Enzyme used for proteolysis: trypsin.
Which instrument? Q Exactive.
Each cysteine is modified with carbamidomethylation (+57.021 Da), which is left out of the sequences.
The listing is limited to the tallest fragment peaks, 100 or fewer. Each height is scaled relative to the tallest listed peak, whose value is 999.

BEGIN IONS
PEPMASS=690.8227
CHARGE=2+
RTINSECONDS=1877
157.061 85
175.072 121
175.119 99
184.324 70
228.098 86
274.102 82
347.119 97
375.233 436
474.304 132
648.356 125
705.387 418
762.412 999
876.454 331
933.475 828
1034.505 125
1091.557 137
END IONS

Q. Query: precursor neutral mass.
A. 1379.631 Da, the result of (m/z minus 1.00728) times 2.

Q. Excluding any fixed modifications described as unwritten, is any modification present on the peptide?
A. No, there is none to report.

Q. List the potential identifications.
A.
- SSDGTGNGGSSVSLR, almost certain, 99%

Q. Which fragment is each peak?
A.
157.061 → b2-H2O
175.072 → b2
175.119 → y1
274.102 → internal DGT
347.119 → b4
375.233 → y3
474.304 → y4
648.356 → y6
705.387 → y7
762.412 → y8
876.454 → y9
933.475 → y10
1034.505 → y11
1091.557 → y12

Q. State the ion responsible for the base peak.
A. The annotation at m/z 762.412 is y8, which stands for the last 8 residues (GGSSVSLR), charge 1+.